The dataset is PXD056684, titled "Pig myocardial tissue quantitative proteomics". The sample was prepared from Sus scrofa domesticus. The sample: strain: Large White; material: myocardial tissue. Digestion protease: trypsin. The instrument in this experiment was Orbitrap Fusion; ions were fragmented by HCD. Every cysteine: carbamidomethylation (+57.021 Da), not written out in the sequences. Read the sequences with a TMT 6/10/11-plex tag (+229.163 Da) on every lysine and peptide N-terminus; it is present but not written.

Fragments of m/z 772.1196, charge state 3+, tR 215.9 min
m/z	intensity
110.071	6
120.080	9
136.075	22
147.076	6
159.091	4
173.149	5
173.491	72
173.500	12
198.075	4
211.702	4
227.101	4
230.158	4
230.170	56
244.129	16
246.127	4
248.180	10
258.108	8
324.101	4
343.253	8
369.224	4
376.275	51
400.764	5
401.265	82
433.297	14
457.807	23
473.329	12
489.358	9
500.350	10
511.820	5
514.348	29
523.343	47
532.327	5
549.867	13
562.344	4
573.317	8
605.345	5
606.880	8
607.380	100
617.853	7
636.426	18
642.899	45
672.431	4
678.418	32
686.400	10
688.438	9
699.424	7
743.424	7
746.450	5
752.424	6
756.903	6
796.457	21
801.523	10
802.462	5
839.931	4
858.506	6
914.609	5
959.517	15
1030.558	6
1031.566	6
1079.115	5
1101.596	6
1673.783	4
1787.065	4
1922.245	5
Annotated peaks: 376.275 [y1] | 523.343 [y2] | 636.426 [y3] | 796.457 [y4] | 959.517 [y5] | 1030.558 [y6] | 1101.596 [y7] | 801.523 [b3] | 401.265 [b3++] | 914.609 [b4] | 457.807 [b4++] | 514.348 [b5++] | 549.867 [b6++] | 607.380 [b7++] | 642.899 [b8++] | 678.418 [b9++] | 258.108 [ADA internal] | 324.101 [YC internal] | 120.080 [imm. F] | 136.075 [imm. Y] | 230.170 [whole tag] | 1031.566 [y6 isotope]
Leading candidate: KVDIIADAAYCIFK - firm, 99%
Theoretical neutral mass: 2313.3375 Da | Bonds covered: 11 of 13 | Measured neutral mass: 2313.337 Da | Stretches of unproven order: K1-D3